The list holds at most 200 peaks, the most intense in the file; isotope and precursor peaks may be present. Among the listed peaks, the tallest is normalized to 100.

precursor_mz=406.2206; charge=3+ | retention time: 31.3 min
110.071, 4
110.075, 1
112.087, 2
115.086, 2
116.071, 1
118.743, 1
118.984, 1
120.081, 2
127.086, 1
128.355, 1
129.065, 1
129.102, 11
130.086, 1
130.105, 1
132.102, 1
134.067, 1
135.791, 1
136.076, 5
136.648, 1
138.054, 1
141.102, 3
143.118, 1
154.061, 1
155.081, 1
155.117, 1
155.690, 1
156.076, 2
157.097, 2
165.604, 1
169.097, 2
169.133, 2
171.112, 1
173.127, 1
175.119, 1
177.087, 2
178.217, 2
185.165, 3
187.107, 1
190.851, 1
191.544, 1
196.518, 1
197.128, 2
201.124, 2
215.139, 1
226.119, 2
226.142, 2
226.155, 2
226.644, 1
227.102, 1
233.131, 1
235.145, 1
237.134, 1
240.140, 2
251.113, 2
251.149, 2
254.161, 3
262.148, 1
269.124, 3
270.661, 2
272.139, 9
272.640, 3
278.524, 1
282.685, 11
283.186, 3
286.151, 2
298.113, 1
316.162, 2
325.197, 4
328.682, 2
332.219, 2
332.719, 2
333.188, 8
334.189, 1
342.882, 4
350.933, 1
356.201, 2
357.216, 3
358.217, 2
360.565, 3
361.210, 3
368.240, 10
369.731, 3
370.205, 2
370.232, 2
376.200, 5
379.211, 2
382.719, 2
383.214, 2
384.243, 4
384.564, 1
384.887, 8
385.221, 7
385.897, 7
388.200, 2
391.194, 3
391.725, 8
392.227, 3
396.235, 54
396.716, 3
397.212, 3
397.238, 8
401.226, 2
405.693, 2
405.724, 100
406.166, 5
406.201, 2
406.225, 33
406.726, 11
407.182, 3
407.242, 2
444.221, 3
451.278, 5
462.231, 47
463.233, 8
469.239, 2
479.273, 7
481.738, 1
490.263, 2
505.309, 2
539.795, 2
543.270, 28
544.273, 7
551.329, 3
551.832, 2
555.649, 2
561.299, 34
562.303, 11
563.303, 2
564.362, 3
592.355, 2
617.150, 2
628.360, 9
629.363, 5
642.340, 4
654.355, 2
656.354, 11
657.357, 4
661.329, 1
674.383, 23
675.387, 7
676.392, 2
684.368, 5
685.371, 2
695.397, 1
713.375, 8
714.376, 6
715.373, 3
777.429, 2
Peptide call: RPAAM(+15.99)LVERSA
Conf.: 0.99
Modified residues: oxidation on M5; Chemical formula: C50H89N17O16S; Calculated mass: 1215.6394 Da; Error: +0.5 ppm; Share of listed intensity explained: 46%; Bonds covered: 8 of 10; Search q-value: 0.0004; Taxon: Homo sapiens
Explained peaks: 112.087 R-NH3 immonium, 141.102 internal-PA-CO, 169.097 internal-PA, 177.087 y2, 237.134 b2-NH3, 254.161 b2, 272.139 b5²⁺, 272.640 b5²⁺+i, 286.151 internal-ER, 316.162 y3-NH3, 325.197 b3, 328.682 b6²⁺, 333.188 y3, 334.189 y3+i, 368.240 a4, 379.211 b4-NH3, 384.887 prec-CH4SO³⁺, 385.221 internal-VER, 396.235 b4, 397.238 b4+i, 444.221 y4-H2O, 462.231 y4, 463.233 y4+i, 479.273 b5-CH4SO, 543.270 b5, 544.273 b5+i, 561.299 y5, 562.303 y5+i, 563.303 y5+2i, 592.355 b6-CH4SO, 628.360 a6, 629.363 a6+i, 656.354 b6, 657.357 b6+i, 674.383 y6, 675.387 y6+i, 676.392 y6+2i

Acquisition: The sample was prepared from Homo sapiens. Recorded for this sample: extract: HLA-I bound peptides (immunoprecipitation). No enzymatic digestion preceded the measurement of these peptides. Instrument: Orbitrap Fusion Lumos; fragmentation: HCD.